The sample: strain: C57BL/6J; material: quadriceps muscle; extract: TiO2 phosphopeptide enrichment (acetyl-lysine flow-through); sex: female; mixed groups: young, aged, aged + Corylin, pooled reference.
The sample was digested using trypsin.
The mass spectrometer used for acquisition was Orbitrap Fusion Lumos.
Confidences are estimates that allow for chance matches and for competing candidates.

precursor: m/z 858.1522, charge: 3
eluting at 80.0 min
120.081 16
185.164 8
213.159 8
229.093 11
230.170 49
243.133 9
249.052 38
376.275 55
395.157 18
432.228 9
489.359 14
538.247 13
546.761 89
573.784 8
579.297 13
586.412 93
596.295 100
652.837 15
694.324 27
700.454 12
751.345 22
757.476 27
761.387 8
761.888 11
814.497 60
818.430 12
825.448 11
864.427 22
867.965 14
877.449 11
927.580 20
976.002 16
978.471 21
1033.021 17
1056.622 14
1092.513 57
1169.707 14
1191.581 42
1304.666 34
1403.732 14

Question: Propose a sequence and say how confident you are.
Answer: (tmt)-SDFN(deam)GLNNVLVIELGGNPLK(tmt)
Assignment confidence: 99%

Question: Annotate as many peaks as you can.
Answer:
586.412,y3
814.497,y6
1092.513,b8
376.275,y1
230.170,cleaved tag
1191.581,b9
1304.666,b10
694.324,b4
757.476,y5
864.427,b6
751.345,b5
978.471,b7
927.580,y7
120.081,imm F
1056.622,y8
1403.732,b11
1169.707,y9
489.359,y2
579.297,b3
700.454,y4
229.093,int(NN)
243.133,int(IE)
432.228,b2
185.164,int(VL-CO)
213.159,int(VL)

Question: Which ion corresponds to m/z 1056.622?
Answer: The signal at m/z 1056.622 is annotated y8: the last 8 residues (ELGGNPLK), charge 1+.

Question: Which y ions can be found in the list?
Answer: y1, y2, y3, y4, y5, y6, y7, y8 and y9.

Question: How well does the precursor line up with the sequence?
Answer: Expected m/z 858.1511; deviation +1.3 ppm.

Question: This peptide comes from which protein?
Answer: Decorin (Dcn, P28654), residues 163 to 182.